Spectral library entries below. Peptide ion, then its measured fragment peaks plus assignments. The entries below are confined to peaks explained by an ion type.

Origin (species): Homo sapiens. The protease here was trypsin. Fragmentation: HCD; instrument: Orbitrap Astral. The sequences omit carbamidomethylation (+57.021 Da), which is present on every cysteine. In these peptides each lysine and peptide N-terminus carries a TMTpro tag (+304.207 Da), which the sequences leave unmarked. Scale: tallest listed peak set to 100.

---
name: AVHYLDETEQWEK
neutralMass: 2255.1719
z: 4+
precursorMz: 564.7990
mz: [110.071,136.075,159.091,245.077,281.681,305.215,306.691,375.212,376.251,388.222,444.765,451.318,475.319,502.278,562.351,566.797,580.364,584.381,608.316,612.378,617.332,672.838,681.848,745.869,766.441,775.443]
intensity: [23,8,100,5,6,8,51,7,15,38,11,64,43,50,11,27,57,5,33,26,16,16,13,13,19,16]
ion: ["H immonium","Y immonium","W immonium","DE internal","y2-H2O^2","cleaved tag","b3^2","y3-NH3^2","b1","b4^2","b5^2","y1","b2","b6^2","y2-H2O","b7^2","y2","a3","b8-H2O^2","b3","b8^2","b9-H2O^2","b9^2","b10^2","y3","b4"]
Estimated confidence: 99%